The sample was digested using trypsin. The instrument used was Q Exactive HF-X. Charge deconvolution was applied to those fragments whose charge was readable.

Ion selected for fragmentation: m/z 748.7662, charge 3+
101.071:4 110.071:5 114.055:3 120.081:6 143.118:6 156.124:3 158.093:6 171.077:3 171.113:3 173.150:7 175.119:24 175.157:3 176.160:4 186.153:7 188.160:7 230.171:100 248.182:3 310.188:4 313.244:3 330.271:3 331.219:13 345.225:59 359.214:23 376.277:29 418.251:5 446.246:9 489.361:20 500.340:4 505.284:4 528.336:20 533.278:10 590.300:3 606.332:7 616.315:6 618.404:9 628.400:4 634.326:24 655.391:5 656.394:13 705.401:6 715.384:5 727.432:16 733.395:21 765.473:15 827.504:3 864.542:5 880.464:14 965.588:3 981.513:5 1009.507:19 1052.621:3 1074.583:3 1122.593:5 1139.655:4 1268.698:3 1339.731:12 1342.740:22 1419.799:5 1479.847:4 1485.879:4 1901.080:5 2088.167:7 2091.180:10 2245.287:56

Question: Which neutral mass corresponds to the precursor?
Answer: With 1.00728 as the proton mass, (m/z − 1.00728) × 3 = 2243.277 Da.

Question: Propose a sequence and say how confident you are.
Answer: (+42.01)-AGK(+229.16)QAVSASGK(+229.16)WLDGIR (very high)

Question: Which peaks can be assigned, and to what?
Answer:
175.119 → y1
345.225 → y3
114.055 → b1
171.077 → b2
528.336 → b3
656.394 → b4
727.432 → b5
1485.879 → b11
158.093 → y1-NH3
500.340 → a3
628.400 → a4
101.071 → immonium Q
230.171 → whole tag

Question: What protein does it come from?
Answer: Cytochrome b-c1 complex subunit 7 (UQCRB, P14927), residues 2 to 18.

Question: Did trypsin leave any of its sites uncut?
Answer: The peptide has 2, after K3 and K11.

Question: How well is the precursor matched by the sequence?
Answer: The mass error is -1.1 ppm, as the calculated m/z is 748.7670.

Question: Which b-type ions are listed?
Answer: b1, b2, b3, b4, b5 and b11.